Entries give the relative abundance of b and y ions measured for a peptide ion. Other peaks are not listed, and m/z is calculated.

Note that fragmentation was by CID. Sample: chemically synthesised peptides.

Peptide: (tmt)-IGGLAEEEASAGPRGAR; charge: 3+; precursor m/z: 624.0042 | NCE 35
175.119 1 y1
230.143 17 y4^2+
303.178 9 y3
307.180 6 y6^2+
342.699 4 y7^2+
343.254 18 b1
386.215 11 y8^2+
400.276 7 b2
421.733 100 y9^2+
457.297 8 b3
459.279 2 y4
486.254 57 y10^2+
550.776 57 y11^2+
556.331 4 y5
570.381 34 b4
613.353 12 y6
641.418 36 b5
650.816 18 y13^2+
684.390 6 y7
707.358 4 y14^2+
735.868 9 y15^2+
764.379 89 y16^2+
770.461 66 b6
771.422 21 y8
784.418 11 b14^2+
812.928 7 b15^2+
842.459 4 y9
848.447 84 b16^2+
899.504 37 b7
971.502 1 y10
1028.546 24 b8
1099.583 4 b9
1100.544 4 y11
1186.615 2 b10
1257.652 1 b11
1314.674 2 b12

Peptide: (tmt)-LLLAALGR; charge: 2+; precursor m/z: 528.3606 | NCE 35
175.119 13 y1
232.140 4 y2
343.254 60 b1
345.224 6 y3
416.262 13 y4
456.338 48 b2
487.299 33 y5
569.422 38 b3
600.383 53 y6
640.460 50 b4
711.497 90 b5
713.467 100 y7
824.581 45 b6
881.602 34 b7

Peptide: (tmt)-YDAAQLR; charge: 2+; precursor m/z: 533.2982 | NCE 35
175.119 11 y1
288.203 3 y2
393.234 9 b1
416.262 2 y3
487.299 4 y4
508.260 96 b2
558.336 100 y5
579.298 20 b3
650.335 26 b4
673.363 17 y6
778.393 48 b5
891.477 20 b6

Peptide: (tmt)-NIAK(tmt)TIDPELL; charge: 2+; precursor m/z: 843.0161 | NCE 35
344.213 1 b1
457.297 1 b2
471.281 3 y4
493.824 2 b5^2+
550.366 3 b6^2+
607.879 100 b7^2+
720.927 13 b9^2+
777.469 16 b10^2+
885.592 1 b4
1099.724 1 b6
1214.751 9 b7

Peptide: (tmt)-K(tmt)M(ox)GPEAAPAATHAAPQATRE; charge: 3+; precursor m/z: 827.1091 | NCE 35
490.749 18 y9^2+
509.294 27 b5^2+
544.812 45 b6^2+
576.791 9 y11^2+
580.331 91 b7^2+
587.428 9 b1
660.836 64 y13^2+
664.376 36 b9^2+
696.355 18 y14^2+
699.894 27 b10^2+
701.358 100 y6
731.873 18 y15^2+
750.418 45 b11^2+
772.395 82 y7
791.485 73 b3
796.395 45 y16^2+
843.432 73 y8
844.921 36 y17^2+
854.466 55 b13^2+
889.985 73 b14^2+
980.491 45 y9
1081.538 27 y10
1152.576 18 y11
1159.655 36 b7
1320.666 64 y13

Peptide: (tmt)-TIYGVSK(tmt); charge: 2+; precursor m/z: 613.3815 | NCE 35
331.218 43 b1
376.276 28 y1
444.302 52 b2
463.308 54 y2
562.376 17 y3
607.365 23 b3
619.398 35 y4
664.387 24 b4
763.455 29 b5
782.461 100 y5
850.487 15 b6
895.545 49 y6

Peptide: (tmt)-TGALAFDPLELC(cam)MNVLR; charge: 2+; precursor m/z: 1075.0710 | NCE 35
331.218 1 b1
388.239 3 b2
459.276 8 b3
572.361 11 b4
643.398 13 b5
790.466 7 b6
792.385 3 y6
905.493 86 b7
1034.512 2 y8
1115.630 2 b9
1244.672 100 b10
1357.756 2 b11
1359.676 10 y11
1506.744 10 y12
1577.781 9 y13
1690.865 4 y14
1762.871 1 b14
1818.924 3 y16
1975.023 1 b16

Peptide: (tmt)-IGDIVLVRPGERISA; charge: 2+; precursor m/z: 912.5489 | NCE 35
343.254 5 b1
400.276 5 b2
443.249 3 y8^2+
446.272 12 y4
515.303 77 b3
548.358 2 b8^2+
575.315 2 y5
596.884 2 b9^2+
598.859 1 y11^2+
625.395 2 b10^2+
628.387 13 b4
632.336 2 y6
655.401 100 y12^2+
689.916 6 b11^2+
712.915 6 y13^2+
727.455 17 b5
729.389 33 y7
741.425 3 y14^2+
767.967 22 b12^2+
824.509 9 b13^2+
840.539 19 b6
868.025 36 b14^2+
885.490 6 y8
939.608 15 b7
984.559 4 y9
1095.709 16 b8
1097.643 6 y10
1196.711 5 y11
1249.783 6 b10
1309.795 34 y12
1378.826 15 b11
1424.822 2 y13
1481.844 4 y14

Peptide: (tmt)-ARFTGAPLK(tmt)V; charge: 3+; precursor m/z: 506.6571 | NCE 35
229.158 14 b2^2+
238.176 2 y2^2+
301.207 3 b1
302.692 3 b3^2+
343.244 48 y4^2+
353.216 4 b4^2+
378.763 2 y5^2+
381.727 24 b5^2+
417.245 44 b6^2+
457.308 17 b2
465.772 36 b7^2+
475.344 83 y2
522.314 22 b8^2+
531.331 8 y8^2+
588.428 37 y3
609.382 6 y9^2+
685.481 100 y4
700.943 9 b9^2+
705.424 1 b4
756.518 8 y5
762.446 7 b5
813.540 8 y6
833.483 33 b6
914.587 4 y7
1043.620 7 b8
1061.656 6 y8

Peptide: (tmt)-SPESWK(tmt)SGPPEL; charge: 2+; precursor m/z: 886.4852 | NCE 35
317.202 9 b1
358.197 3 y3
414.255 1 b2
455.250 24 y4
512.271 3 y5
543.298 13 b3
587.337 19 b6^2+
599.304 3 y6
615.340 1 y9^2+
630.330 22 b4
630.853 8 b7^2+
659.364 31 b8^2+
707.890 14 b9^2+
728.388 16 y11^2+
756.417 6 b10^2+
816.409 6 b5
820.938 100 b11^2+
956.561 12 y7
1142.641 7 y8
1173.667 9 b6
1229.673 12 y9
1260.699 6 b7
1317.720 19 b8
1455.768 28 y11

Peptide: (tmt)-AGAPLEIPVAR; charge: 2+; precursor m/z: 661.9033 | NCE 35
301.207 14 b1
358.229 22 b2
429.266 42 b3
442.277 20 y4
526.319 2 b4
555.361 96 y5
639.403 9 b5
684.404 3 y6
768.445 100 b6
797.488 1 y7
881.529 50 b7
894.541 78 y8
965.578 9 y9
1022.599 29 y10
1077.651 4 b9
1148.688 11 b10

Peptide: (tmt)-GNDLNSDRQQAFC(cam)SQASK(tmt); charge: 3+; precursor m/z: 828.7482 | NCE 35
287.192 2 b1
376.276 13 y1
401.235 6 b2
463.308 21 y2
516.262 83 b3
534.345 24 y3
551.278 6 b8^2+
615.307 6 b9^2+
628.319 1 y9^2+
629.346 10 b4
662.403 12 y4
679.337 9 b10^2+
692.348 1 y10^2+
714.855 17 b11^2+
743.389 21 b5
749.435 26 y5
770.399 100 y11^2+
788.389 16 b12^2+
830.421 1 b6
868.405 11 b13^2+
871.428 9 y13^2+
909.466 22 y6
911.921 7 b14^2+
928.450 10 y14^2+
945.448 70 b7
975.950 34 b15^2+
984.992 87 y15^2+
1011.468 22 b16^2+
1042.505 10 y16^2+
1054.984 7 b17^2+
1056.535 21 y7
1099.526 9 y17^2+
1101.549 4 b8
1127.572 27 y8
1255.630 5 y9
1357.666 1 b10
1383.689 10 y10
1428.703 2 b11
1539.790 2 y11
1575.771 2 b12

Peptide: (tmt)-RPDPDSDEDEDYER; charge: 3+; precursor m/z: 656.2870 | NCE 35
299.679 100 b3^2+
386.271 1 b1
405.719 17 b5^2+
467.225 15 y3
483.324 1 b2
506.749 15 b7^2+
571.270 4 b8^2+
582.252 5 y4
598.351 11 b3
628.783 15 b9^2+
636.729 7 y10^2+
685.255 2 y11^2+
693.305 5 b10^2+
711.294 8 y5
750.818 22 b11^2+
826.321 3 y6
832.350 3 b12^2+
896.871 5 b13^2+
897.463 6 b6
955.364 6 y7
1157.423 10 y9
1369.503 34 y11

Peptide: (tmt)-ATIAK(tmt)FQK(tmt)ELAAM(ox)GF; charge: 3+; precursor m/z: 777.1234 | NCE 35
301.207 12 b1
370.143 8 y3
402.255 8 b2
441.180 4 y4
472.321 28 b5^2+
515.339 16 b3
545.855 16 b6^2+
586.376 12 b4
609.884 28 b7^2+
625.301 8 y6
693.868 8 y10^2+
754.344 8 y7
788.513 28 b8^2+
853.034 60 b9^2+
872.497 8 y11^2+
908.016 16 y12^2+
909.576 76 b10^2+
943.634 28 b5
945.095 100 b11^2+
964.558 12 y13^2+
980.614 80 b12^2+
1015.081 40 y14^2+
1054.131 84 b13^2+
1111.602 8 y8
1239.661 4 y9
1386.729 8 y10